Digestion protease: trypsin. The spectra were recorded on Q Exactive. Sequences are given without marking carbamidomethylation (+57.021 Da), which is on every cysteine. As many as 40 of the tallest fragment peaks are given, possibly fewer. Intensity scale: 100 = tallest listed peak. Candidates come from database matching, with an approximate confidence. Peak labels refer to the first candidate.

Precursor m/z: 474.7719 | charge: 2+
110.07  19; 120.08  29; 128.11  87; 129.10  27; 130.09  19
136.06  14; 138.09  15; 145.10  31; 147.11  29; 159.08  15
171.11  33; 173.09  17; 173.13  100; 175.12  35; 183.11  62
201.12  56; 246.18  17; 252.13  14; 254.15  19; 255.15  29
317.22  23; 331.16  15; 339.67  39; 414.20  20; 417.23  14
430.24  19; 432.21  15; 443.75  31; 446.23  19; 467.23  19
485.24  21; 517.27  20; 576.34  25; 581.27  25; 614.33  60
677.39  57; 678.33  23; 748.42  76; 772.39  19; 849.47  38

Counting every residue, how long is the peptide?
A total of 10 residues.

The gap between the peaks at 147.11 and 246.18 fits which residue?
The spacing comes out at 99.07. That corresponds to valine (V), residue mass 99.07.

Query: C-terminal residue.
That is lysine (K).

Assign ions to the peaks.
[(147.11, "y(1)"), (246.18, "y(2)"), (317.22, "y(3)"), (576.34, "y(6)"), (677.39, "y(7)"), (748.42, "y(8)"), (849.47, "y(9)"), (201.12, "b(2)"), (129.10, "y(1)-H2O"), (130.09, "y(1)-NH3"), (183.11, "b(2)-H2O"), (254.15, "b(3)-H2O"), (173.13, "a(2)"), (145.10, "int TA-CO"), (159.08, "int SA"), (171.11, "int AV"), (173.09, "int TA"), (331.16, "int TSAA")]

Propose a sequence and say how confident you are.
VTATTSAAVK, 0.99

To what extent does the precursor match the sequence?
m/z calculated: 474.7717. Resulting error: +0.5 ppm.